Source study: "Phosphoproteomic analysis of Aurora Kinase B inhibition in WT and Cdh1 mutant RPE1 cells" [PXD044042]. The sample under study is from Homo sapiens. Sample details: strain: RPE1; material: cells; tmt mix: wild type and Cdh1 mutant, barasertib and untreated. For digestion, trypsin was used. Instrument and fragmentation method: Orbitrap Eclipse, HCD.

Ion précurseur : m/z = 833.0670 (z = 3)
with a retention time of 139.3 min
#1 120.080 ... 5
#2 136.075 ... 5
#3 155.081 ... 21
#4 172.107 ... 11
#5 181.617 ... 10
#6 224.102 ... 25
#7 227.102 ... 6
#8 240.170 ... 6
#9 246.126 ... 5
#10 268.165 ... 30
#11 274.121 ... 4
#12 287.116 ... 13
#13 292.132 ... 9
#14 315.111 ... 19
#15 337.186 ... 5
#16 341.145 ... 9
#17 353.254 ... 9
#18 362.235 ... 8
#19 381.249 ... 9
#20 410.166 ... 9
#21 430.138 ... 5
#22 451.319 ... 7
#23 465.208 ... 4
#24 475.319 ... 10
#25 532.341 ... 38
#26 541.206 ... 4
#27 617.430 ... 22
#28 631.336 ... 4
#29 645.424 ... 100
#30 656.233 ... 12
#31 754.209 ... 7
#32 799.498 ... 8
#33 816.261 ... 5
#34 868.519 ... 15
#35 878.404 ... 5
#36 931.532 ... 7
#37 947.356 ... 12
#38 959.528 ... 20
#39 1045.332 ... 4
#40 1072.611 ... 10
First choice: [+304.2071]-GLGLPGC[+57.0215]IPGLLPENS[+79.9663]MDC[+57.0215]I (probable, 90%)
PTMs: a TMTpro tag on the N-terminus, carbamidomethylation on C7, phosphorylation on S16 and carbamidomethylation on C19; Chemical formula: C98[13C]7H175N24[15N]2O35PS3; Share of listed intensity explained: 68%; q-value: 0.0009; Organism: Homo sapiens; Observed mass: 2496.179 Da
Assignments:
155.081 → internal PG
227.102 → internal PE
268.165 → internal GLP
274.121 → y_2-18
292.132 → y_2
315.111 → internal PGC[+57.0215]
341.145 → internal PEN
362.235 → b_1
381.249 → internal LGLP
475.319 → b_2
532.341 → b_3
617.430 → a_4
645.424 → b_4
754.209 → internal PENS[+79.9663]MD
799.498 → b_6
931.532 → a_7
947.356 → y_8-98
959.528 → b_7
1045.332 → y_8
1072.611 → b_8